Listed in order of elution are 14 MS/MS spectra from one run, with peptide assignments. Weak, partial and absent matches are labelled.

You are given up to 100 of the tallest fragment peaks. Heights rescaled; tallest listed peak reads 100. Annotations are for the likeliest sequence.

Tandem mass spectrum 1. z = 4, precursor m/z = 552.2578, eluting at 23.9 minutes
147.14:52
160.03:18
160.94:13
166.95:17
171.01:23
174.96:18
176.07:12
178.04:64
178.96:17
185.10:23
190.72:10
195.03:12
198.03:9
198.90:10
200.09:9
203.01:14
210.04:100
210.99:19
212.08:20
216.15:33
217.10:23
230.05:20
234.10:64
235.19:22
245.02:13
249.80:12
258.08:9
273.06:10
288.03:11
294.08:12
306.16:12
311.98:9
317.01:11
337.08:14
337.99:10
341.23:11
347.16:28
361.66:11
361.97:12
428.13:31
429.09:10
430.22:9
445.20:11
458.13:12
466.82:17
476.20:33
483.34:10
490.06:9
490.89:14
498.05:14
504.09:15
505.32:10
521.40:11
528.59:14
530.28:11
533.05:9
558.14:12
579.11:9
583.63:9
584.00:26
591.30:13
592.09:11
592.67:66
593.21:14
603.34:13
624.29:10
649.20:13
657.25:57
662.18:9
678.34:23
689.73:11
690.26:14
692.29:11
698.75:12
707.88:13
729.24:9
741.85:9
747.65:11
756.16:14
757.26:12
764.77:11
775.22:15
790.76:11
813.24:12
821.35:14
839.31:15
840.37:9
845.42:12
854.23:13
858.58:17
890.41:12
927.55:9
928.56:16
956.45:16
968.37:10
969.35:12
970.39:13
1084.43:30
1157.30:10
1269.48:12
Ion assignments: b10^2 at 592.67, y2 at 234.10, b11^2 at 657.25, y1 at 147.14, y4 at 476.20, b4-NH3 at 428.13, y3 at 347.16, y6 at 678.34, b2-H2O at 212.08, b2 at 230.05, y5 at 591.30, b12^2 or y12-H2O^2 at 707.88, b4 at 445.20, b13^2 at 764.77, a5 at 530.28, b4-NH3 M+1 at 429.09, b8 at 968.37
What it could be:
1. KTSQLTDH[Carbamidomethyl]SEETNSDELSK [uncertain]
2. KTSQLTD[Carbamidomethyl]HSEETNSDELSK [outside chance]
These differ only in where the modification sits.

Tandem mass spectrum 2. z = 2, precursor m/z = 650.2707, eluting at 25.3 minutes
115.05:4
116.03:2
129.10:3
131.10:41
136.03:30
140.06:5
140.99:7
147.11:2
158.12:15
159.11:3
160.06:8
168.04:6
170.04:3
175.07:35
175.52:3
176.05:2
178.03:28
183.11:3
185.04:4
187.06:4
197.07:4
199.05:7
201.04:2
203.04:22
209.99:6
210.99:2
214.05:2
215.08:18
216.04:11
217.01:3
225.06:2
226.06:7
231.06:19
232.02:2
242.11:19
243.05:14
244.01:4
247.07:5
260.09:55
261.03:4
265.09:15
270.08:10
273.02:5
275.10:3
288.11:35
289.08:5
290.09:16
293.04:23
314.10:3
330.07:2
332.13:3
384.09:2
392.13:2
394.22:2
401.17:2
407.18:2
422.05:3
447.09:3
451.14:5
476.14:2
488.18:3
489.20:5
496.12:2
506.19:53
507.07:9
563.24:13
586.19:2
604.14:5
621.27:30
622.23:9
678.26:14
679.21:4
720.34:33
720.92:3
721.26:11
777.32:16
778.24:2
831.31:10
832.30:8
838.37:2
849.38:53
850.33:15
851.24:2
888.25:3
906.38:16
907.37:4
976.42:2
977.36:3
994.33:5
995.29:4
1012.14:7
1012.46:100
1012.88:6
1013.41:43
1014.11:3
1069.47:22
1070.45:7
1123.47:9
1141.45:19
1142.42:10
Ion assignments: y8 at 1012.46, a2 at 260.09, y7 at 849.38, y4 at 506.19, a1 at 131.10, y1 at 175.07, b2 at 288.11, y6 at 720.34, y5 at 621.27, Imm-Y at 136.03, y9 at 1141.45, y2 at 290.09, y1-NH3 at 158.12, y7 M+1 at 850.33, y7-H2O at 831.31, b2-H2O at 270.08, y9 M+1 at 1142.42, y5 M+1 at 622.23, y4 M+1 at 507.07, y9-H2O at 1123.47, y4-NH3 at 489.20, b3 at 451.14, y8-H2O at 994.33, b1 at 159.11, y4-H2O at 488.18, y3-H2O at 401.17
What it could be:
1. [Carbamidomethyl]-TEYEVDSEDR [favoured]

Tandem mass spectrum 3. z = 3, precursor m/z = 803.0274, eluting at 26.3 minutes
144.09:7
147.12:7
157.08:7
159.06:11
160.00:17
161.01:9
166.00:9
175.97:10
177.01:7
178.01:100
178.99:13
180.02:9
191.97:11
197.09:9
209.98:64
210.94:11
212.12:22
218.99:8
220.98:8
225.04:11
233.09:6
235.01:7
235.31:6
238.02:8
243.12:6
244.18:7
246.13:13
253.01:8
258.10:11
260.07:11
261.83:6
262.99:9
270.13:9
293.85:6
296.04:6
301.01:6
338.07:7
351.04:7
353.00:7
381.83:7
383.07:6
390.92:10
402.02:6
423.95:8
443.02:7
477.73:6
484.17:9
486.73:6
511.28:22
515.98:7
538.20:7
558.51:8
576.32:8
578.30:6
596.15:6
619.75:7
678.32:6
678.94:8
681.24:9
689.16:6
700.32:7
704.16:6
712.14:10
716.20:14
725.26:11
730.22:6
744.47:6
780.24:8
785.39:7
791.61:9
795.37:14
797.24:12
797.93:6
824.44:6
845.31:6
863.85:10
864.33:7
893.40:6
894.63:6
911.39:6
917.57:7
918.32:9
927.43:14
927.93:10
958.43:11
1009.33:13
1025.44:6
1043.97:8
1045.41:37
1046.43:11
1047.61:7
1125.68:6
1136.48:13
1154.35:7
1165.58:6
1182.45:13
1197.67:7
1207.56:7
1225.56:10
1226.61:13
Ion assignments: y8 at 1045.41, b5 at 511.28, y6 at 795.37, y9 at 1182.45, b19^2 at 1009.33, b12-H2O at 1136.48, precursor-H2O^3 at 797.24, y7 at 958.43, y8 M+1 at 1046.43, b15^2 at 725.26, b17^2 at 863.85, b18^2 at 927.93, b13 at 1225.56, b8^2 at 390.92, y5 at 681.24, b15^3 or b10^2 at 484.17, b20-H2O^2 at 1043.97, b8 at 780.24, y1-H2O at 157.08, b13-H2O at 1207.56
What it could be:
1. RPGAEPGN[Deamidated]EGSTAHSYNQYSQR [probable]
Molecular formula: C99H147N33O38; Backbone bonds with an ion: 9 of 21; Residues whose order the peaks leave open: R1-E5, P6-N8, E9-A13, S20-R22

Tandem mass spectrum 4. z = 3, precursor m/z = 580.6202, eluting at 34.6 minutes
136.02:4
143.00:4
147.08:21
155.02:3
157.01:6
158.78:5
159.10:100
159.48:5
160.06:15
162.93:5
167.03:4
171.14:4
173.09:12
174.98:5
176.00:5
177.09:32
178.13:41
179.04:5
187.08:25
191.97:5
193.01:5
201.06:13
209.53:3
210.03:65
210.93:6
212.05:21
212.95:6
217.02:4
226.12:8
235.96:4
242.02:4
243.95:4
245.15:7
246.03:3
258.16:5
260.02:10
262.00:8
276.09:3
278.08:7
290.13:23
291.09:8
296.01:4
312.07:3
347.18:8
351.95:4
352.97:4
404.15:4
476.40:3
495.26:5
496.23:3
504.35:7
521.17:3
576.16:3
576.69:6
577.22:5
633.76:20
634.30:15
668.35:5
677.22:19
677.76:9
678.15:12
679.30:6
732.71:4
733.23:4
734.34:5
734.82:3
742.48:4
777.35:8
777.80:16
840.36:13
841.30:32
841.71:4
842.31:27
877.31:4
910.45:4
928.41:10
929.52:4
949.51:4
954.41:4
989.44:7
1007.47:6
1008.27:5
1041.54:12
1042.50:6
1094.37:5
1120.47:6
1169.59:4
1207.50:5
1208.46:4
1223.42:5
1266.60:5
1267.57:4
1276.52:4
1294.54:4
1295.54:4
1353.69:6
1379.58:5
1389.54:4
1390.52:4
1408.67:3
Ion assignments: a2 at 159.10, b2 at 187.08, y1 at 147.08, y10^2 at 633.76, y11^2 at 677.22, y13^2 at 777.80, y8 at 1041.54, y7 at 928.41, y2 at 260.02, y3 at 347.18, y11 at 1353.69, y8 M+1 at 1042.50, y10 at 1266.60, b3 at 258.16, y6 at 734.34, y7 M+1 at 929.52, y7-H2O at 910.45, y10 M+1 at 1267.57, y9 at 1169.59
What it could be:
1. SVAESPQLH[Carbamidomethyl]EEESLK [favoured]

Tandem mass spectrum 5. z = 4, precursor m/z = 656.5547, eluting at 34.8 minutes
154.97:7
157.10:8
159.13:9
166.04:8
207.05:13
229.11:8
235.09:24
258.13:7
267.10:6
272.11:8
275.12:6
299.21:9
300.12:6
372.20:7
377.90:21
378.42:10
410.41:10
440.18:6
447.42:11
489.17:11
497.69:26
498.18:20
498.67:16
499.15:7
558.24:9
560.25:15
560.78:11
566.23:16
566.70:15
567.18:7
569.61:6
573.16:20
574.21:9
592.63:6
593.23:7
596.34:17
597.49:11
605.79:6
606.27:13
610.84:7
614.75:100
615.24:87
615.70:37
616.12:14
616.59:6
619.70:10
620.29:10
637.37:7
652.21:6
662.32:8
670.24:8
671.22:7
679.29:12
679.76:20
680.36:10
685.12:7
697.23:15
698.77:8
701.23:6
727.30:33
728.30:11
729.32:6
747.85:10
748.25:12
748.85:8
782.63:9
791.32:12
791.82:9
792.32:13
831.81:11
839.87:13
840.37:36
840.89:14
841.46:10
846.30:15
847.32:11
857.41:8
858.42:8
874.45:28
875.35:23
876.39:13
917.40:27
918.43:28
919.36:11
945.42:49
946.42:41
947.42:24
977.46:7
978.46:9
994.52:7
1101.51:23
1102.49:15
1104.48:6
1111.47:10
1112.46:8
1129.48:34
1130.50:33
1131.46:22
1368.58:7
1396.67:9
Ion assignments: y10^2 at 614.75, b8 at 945.42, y14^2 at 840.37, b10 at 1129.48, b6 at 727.30, b7 at 874.45, a8 at 917.40, a10 at 1101.51, b4 at 573.16, y5 at 596.34, y9^2 at 566.23, y11^2 at 679.29, y13^2 at 791.32, b6 M+1 at 728.30, y12^2 at 747.85, b10-H2O at 1111.47, b4 M+1 at 574.21, a2 at 229.11, b5 at 670.24, y2 at 272.11, y7 at 857.41, y1-H2O at 157.10, b12^2 at 698.77, y8 at 994.52
What it could be:
1. C[Pyro-carbamidomethyl]IC[Carbamidomethyl]RPGFAPSHEPHHC[Carbamidomethyl]TPARPR [favoured]

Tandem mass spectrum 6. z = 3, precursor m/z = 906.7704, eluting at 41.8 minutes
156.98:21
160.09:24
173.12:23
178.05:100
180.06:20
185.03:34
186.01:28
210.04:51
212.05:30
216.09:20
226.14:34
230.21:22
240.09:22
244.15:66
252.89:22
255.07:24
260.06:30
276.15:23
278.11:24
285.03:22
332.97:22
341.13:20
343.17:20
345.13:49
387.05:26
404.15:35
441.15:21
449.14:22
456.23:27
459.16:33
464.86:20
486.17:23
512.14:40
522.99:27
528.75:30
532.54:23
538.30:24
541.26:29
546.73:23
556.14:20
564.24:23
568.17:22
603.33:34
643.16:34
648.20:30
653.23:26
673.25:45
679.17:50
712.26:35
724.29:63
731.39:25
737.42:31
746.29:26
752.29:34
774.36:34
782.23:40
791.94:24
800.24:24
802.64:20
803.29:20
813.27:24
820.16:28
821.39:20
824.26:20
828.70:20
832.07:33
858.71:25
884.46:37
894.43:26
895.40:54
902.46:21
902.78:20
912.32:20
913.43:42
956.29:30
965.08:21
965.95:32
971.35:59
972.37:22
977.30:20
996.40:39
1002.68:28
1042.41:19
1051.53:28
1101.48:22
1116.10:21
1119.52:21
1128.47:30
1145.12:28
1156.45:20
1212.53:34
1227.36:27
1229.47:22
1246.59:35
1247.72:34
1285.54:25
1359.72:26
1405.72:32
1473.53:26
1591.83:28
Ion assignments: y2 at 244.15, b12^2 at 679.17, y3 at 345.13, y11 at 1246.59, y2-H2O at 226.14, y16^3 at 603.33, y11 M+1 at 1247.72, b7 at 774.36, b2-H2O at 212.05, b5-NH3 at 541.26, y14 at 1591.83, b18^2 at 1002.68, b8^2 at 456.23, y9^2 at 522.99, b8-NH3 at 894.43, y3^2 at 173.12, b10^2 at 564.24, b2 at 230.21, b16^2 at 902.46, y4-NH3 at 441.15, y7 at 802.64
What it could be:
1. KTSQLTDHSEETN[Deamidated]SDELSKELTPK [uncertain]
2. KTSQ[Deamidated]LTDHSEETNSDELSKELTPK [outside chance]
These differ only in where the modification sits.

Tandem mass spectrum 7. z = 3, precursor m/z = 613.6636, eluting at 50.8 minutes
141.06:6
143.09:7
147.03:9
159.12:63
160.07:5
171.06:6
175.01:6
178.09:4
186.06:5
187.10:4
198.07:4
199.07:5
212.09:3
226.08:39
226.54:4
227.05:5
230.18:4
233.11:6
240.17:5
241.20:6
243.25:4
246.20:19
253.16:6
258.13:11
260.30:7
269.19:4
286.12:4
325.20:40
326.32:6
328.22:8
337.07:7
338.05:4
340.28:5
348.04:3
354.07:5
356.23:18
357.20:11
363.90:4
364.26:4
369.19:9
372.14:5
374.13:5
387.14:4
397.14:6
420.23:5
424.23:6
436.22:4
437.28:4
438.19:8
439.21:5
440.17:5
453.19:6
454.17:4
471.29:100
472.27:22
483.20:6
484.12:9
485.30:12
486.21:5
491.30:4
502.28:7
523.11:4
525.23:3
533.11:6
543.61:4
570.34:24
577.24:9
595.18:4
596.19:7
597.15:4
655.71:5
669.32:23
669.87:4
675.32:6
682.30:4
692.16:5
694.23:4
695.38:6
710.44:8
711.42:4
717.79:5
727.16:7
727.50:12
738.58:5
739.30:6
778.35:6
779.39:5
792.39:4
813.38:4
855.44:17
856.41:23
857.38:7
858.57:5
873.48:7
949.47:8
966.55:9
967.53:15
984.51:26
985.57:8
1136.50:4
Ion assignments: y4 at 471.29, Imm-W at 159.12, b2-NH3 at 226.08, b8 at 984.51, y5 at 570.34, b7 at 856.41, y4 M+1 at 472.27, y2 at 246.20, b3 at 356.23, y7 at 855.44, b6 at 727.50, b4 at 485.30, y1 at 147.03, y8-NH3 or b8-H2O at 966.55, b9-NH3^2 or b9-H2O^2 at 577.24, b8 M+1 at 985.57, a3 at 328.22, b7 M+1 at 857.38, b1 at 186.06, b4 M+1 at 486.21
What it could be:
1. [Carbamidomethyl]-KGIEQNEQWVVPQVK [favoured]

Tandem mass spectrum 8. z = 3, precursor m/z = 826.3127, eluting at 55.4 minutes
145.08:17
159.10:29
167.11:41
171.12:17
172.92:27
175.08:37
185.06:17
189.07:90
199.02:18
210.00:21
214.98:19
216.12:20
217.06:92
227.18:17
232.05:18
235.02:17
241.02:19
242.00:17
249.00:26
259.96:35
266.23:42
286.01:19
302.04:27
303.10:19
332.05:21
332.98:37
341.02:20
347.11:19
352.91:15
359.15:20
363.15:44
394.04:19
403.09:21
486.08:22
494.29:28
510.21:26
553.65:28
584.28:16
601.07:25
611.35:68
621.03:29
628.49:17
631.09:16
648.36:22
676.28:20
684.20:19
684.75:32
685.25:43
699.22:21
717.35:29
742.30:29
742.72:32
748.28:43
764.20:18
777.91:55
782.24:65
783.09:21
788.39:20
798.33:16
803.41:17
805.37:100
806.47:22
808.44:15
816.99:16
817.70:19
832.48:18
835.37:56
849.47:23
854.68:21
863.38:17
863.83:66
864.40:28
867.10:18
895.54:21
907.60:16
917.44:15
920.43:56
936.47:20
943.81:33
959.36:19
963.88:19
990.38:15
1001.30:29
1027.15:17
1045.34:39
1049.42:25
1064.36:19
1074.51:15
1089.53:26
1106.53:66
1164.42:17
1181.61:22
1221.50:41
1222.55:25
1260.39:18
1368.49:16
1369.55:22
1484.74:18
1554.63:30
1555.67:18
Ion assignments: y6 at 805.37, b2 at 217.06, a2 at 189.07, y5 at 611.35, y8 at 1106.53, y14^2 at 863.83, y7 at 920.43, y13^2 at 835.37, y12^2 at 777.91, y3 at 363.15, y10^2 at 685.25, y9 at 1221.50, y17^2 at 1045.34, y1 at 175.08, y15^2 at 943.81, y11^2 at 742.72, y12 at 1554.63, y16^2 at 1001.30, Imm-W at 159.10, y4 at 510.21, y9 M+1 at 1222.55, y6 M+1 at 806.47, b3 at 332.05, y6-NH3 at 788.39, b2-H2O at 199.02, y12 M+1 at 1555.67, y10 at 1368.49
What it could be:
1. SEDGSDC[Carbamidomethyl]GDADFDWDH[Carbamidomethyl]TFSTR [favoured]

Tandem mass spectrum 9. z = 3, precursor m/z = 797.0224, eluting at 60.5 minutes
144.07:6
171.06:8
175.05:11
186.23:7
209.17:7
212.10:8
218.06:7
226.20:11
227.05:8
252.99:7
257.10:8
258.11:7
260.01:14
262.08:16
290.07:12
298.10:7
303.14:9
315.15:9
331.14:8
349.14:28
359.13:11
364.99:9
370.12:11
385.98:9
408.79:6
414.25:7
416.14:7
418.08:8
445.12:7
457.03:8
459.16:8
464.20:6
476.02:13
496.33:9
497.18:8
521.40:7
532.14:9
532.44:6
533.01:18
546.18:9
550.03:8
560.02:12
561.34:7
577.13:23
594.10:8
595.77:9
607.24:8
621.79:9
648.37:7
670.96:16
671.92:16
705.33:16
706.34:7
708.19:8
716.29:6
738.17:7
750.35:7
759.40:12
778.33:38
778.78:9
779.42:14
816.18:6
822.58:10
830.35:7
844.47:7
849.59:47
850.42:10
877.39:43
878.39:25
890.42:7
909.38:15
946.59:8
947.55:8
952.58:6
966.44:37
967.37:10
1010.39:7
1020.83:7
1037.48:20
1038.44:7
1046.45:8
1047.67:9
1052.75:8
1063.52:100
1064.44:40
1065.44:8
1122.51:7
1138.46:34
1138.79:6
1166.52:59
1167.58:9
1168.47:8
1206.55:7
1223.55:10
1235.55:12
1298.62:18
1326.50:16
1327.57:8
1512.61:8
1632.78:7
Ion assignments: y10 at 1063.52, b11 at 1166.52, b9 at 877.39, b8 at 778.33, y9 at 966.44, y3 at 349.14, b9 M+1 at 878.39, y5 at 577.13, b10 at 1037.48, y2 at 262.08, y6 at 705.33, b12 at 1326.50, y8 at 909.38, y1 at 175.05, y11 at 1223.55, y9 M+1 at 967.37, b4 at 496.33, b11 M+1 at 1167.58, y3-H2O at 331.14, y10-NH3 at 1046.45, y13 at 1512.61, b12 M+1 at 1327.57, y6 M+1 at 706.34, b19^2 at 1020.83, a8 at 750.35, y11-NH3 at 1206.55, b10 M+1 at 1038.44, y10^2 at 532.44, y4 at 464.20
What it could be:
1. C[Pyro-carbamidomethyl]VPRPGGAVC[Carbamidomethyl]EC[Carbamidomethyl]PGGFQLDSSR [favoured]

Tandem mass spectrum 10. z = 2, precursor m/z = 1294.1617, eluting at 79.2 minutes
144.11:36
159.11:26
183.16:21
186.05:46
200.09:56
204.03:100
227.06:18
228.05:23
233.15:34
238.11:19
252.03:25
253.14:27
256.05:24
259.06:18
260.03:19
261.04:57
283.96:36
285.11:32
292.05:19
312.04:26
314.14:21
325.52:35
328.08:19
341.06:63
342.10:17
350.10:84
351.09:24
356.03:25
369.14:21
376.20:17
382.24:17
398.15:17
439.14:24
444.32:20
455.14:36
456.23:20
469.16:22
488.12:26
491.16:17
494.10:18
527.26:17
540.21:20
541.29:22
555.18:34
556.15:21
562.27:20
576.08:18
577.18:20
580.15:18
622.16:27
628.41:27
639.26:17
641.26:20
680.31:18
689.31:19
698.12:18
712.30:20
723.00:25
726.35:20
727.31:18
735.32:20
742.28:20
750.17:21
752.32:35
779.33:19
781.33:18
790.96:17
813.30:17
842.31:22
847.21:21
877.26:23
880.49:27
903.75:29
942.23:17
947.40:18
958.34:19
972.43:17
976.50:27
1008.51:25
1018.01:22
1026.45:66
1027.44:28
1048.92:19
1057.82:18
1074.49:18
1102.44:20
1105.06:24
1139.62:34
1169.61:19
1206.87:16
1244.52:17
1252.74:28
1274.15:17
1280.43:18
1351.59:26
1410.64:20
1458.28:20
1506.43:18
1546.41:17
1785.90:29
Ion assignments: y3 at 350.10, b9 at 1026.45, b3 at 341.06, a2 at 200.09, b7-NH3 at 752.32, b10 at 1139.62, b11 at 1252.74, b9 M+1 at 1027.44, y2 at 253.14, b8-NH3 at 880.49, b12 at 1351.59, b9-H2O at 1008.51, y3 M+1 at 351.09, b2 at 228.05, b6 at 712.30, y5-H2O at 562.27, y9-H2O at 947.40, y5 at 580.15
What it could be:
1. NIILEEGKEILVGDVGQTVDDPYA [probable]
Molecular formula: C114H183N27O41; Backbone bonds with an ion: 10 of 23; Residues whose order the peaks leave open: N1-I2, L4-E6, G7-E9, G13-V19, Y23-A24

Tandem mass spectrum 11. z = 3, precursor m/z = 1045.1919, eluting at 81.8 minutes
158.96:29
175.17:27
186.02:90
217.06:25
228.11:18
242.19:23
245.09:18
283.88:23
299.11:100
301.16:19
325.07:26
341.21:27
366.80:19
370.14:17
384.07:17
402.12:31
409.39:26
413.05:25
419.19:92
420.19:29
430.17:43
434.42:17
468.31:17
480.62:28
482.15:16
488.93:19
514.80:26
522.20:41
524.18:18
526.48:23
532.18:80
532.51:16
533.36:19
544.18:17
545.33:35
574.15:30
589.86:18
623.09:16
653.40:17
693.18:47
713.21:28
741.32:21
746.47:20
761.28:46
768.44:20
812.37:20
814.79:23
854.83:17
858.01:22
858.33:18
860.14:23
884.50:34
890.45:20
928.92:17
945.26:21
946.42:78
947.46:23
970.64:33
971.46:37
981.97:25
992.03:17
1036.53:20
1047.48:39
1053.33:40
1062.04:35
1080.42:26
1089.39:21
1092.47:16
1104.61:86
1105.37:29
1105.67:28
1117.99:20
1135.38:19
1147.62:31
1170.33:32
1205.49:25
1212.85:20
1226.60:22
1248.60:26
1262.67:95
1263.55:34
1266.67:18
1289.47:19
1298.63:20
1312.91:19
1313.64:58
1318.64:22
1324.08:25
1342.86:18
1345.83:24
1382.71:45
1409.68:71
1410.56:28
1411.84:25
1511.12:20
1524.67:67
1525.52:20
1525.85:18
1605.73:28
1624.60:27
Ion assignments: b3 at 299.11, y13 at 1262.67, y3 at 419.19, b2 at 186.02, y11 at 1104.61, y4 at 532.18, y9 at 946.42, y14 at 1409.68, y15 at 1524.67, y7 at 761.28, b13 at 1382.71, b10^2 at 522.20, y10 at 1047.48, y13 M+1 at 1263.55, y3 M+1 at 420.19, y14 M+1 at 1410.56, y16-H2O at 1605.73, y1 at 175.17, y12 at 1205.49, y9 M+1 at 947.46, y25^2 at 1318.64, y16^2 at 812.37, y15 M+1 at 1525.52, y10^2 at 524.18
What it could be:
1. ANLLSPFGKN[Deamidated]PELQVDFGTGTGQGGDIPFR [favoured]

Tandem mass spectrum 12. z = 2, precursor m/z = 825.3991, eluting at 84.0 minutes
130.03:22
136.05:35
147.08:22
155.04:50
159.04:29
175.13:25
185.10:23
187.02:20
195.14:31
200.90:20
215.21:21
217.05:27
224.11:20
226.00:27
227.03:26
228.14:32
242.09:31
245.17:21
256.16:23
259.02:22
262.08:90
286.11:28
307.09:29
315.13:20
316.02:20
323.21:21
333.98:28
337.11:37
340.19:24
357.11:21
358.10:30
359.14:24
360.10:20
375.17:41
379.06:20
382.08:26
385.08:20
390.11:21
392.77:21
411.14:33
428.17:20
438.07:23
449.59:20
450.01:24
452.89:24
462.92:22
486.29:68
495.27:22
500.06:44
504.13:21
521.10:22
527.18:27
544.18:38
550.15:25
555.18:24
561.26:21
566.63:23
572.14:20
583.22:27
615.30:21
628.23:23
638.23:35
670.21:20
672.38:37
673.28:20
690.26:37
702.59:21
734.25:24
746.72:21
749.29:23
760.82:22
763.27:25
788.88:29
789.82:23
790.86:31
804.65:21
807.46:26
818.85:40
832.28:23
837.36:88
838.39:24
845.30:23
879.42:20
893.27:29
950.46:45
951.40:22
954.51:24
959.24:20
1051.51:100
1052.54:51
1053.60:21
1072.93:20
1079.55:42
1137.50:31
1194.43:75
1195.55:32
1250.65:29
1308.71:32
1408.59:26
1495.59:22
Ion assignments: y2 at 262.08, y6 at 837.36, y9 at 1194.43, b2 at 155.04, y7 at 950.46, y8 at 1079.55, y3 at 375.17, y5 at 690.26, y9 M+1 at 1195.55, b3 at 242.09, y11 at 1408.59, y6 M+1 at 838.39, y7 M+1 at 951.40, y1 at 147.08, y1-NH3 at 130.03, y12 at 1495.59, y4 at 504.13, a5 at 428.17, a4 at 315.13, b3-H2O at 224.11
What it could be:
1. GPSTLDELFE[Carbamidomethyl]ELDK [uncertain]
2. GPSTLDELFEE[Carbamidomethyl]LDK [outside chance]
These differ only in where the modification sits.

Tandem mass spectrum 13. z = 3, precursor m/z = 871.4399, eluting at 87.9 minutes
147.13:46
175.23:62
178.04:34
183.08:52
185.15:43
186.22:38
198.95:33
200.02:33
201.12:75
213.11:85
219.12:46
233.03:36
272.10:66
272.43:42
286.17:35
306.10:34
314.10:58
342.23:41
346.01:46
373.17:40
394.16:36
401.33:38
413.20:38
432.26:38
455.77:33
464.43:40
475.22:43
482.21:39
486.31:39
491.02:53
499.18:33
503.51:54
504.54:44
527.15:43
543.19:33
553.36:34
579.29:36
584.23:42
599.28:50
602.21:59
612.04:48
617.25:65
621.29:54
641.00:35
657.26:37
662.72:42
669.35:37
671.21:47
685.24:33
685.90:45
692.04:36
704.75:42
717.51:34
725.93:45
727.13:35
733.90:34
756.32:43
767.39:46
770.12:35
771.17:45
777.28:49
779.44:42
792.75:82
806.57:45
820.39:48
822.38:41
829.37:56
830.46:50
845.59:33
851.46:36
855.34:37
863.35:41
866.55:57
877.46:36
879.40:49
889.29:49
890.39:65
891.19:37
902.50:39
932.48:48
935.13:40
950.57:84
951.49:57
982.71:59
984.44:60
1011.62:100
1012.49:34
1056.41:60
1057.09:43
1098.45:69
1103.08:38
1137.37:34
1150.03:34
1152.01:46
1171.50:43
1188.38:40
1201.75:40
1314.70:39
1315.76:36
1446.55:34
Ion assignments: y8 at 950.57, y2 at 272.10, y1 at 175.23, b4 at 602.21, y8 M+1 at 951.49, y13^2 at 756.32, b18^2 at 1057.09, y7 at 863.35, y3 at 401.33, y11^2 at 657.26
What it could be:
1. [Carbamidomethyl]-FFLHSVTLVPTDTFSSEFVEPR [uncertain]
2. FFLH[Carbamidomethyl]SVTLVPTDTFSSEFVEPR [uncertain]
These differ only in where the modification sits.

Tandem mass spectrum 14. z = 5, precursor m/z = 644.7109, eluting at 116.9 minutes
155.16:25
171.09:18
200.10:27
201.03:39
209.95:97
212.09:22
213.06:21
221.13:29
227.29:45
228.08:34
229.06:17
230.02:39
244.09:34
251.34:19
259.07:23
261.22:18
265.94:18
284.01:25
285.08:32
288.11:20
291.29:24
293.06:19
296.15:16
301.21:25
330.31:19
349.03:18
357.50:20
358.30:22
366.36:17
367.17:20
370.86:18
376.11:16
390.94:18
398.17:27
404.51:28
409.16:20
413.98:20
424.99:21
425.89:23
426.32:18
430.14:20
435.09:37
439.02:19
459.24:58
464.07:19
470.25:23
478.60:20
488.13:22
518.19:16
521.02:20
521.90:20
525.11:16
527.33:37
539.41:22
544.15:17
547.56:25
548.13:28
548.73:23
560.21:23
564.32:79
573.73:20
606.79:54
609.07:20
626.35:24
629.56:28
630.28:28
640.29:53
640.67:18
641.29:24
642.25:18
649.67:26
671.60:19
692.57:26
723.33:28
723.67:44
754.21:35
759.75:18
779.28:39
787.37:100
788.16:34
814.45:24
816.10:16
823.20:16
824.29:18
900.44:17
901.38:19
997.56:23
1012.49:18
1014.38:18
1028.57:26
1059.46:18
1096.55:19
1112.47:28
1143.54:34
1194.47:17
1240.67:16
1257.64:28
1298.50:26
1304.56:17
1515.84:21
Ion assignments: b7 at 787.37, y5-H2O at 459.24, b6 at 640.29, b5 at 527.33, b2 at 244.09, b10 at 1143.54, b11^2 at 629.56, b11 at 1257.64, y2-H2O at 200.10, b9 at 1028.57, b4 at 470.25, y8^2 at 430.14, y20^2 at 1096.55, b3^2 at 171.09, b19^2 at 1059.46, b8 at 900.44
What it could be:
1. KDPEGLFLQDNIVAEFSVDENGHM[Carbamidomethyl]SATAK [outside chance]
2. KDPEGLFLQDNIVAEFSVDENGH[Carbamidomethyl]MSATAK [outside chance]
These differ only in where the modification sits.

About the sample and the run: Enzymatic digestion was performed using trypsin. Fragmentation mode: HCD. Fragment masses are of low resolution, good to about 0.5 m/z.